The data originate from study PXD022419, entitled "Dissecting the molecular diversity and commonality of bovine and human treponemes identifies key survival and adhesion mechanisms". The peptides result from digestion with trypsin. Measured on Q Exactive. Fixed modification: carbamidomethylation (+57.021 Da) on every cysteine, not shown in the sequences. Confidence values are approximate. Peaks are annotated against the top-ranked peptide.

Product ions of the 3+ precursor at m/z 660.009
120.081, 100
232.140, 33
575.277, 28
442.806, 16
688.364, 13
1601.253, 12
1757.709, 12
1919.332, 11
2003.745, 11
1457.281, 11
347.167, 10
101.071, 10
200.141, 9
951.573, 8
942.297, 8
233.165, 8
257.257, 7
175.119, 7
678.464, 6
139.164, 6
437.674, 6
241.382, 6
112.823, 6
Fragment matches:
y1 +R: 175.119
y2 +G: 232.140
y3 +D: 347.167
y5 +LD: 575.277
y6 +I: 688.364
immonium Q: 101.071
immonium F: 120.081
ID: ANQDVFNIFLQILDDGR
Probability: 90%
Cleavages seen: 5 of 16
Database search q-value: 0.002
Protein: Chaperone protein ClpB (clpB, A0AAE6ITN5)
Location: 686-702
Neutral mass: 1977.005 Da